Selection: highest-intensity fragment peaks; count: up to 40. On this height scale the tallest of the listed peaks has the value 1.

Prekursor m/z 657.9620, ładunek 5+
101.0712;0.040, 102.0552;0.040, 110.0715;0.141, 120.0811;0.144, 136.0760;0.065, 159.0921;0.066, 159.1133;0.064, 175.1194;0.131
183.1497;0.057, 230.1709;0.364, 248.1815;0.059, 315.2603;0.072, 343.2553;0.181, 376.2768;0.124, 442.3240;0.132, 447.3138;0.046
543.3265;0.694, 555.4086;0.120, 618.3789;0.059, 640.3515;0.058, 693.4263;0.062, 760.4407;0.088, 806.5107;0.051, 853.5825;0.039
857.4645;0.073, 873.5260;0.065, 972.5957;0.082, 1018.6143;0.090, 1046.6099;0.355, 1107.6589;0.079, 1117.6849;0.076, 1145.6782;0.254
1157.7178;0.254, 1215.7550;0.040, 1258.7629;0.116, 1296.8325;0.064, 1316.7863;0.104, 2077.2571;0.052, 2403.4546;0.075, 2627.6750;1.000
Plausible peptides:
- (+229.16)-K(+229.16)LGC(+57.02)EVLGVSVDSQFTHLAWINTPR: 0.60
- none of these: 0.40
Precursor neutral mass: 3284.774 Da
Peak identities: immonium Q (101.07); immonium E (102.06); immonium H (110.07); immonium F (120.08); immonium W (159.09); y1 (175.12); cleaved tag (230.17); y7 (857.46); a5 (1018.61); b5 (1046.61); a6 (1117.68); b6 (1145.68); b7 (1258.76)

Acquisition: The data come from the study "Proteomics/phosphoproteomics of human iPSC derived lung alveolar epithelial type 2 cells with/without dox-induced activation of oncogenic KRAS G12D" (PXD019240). Sample: Homo sapiens. Conditions of this sample: strain: iPSC line with NKX2-1 GFP and SFTPC tdTomato reporters; material: iPSC-derived alveolar epithelial type 2 cells; genotype: doxycycline-inducible KRAS G12D in AAVS1; extract: whole proteome; tmt mix: doxycycline vs vehicle. The peptides come from proteins digested with trypsin. Mass spectrometer: Q Exactive HF-X. Fragment m/z values are singly charged equivalents where a charge could be assigned, and as recorded otherwise.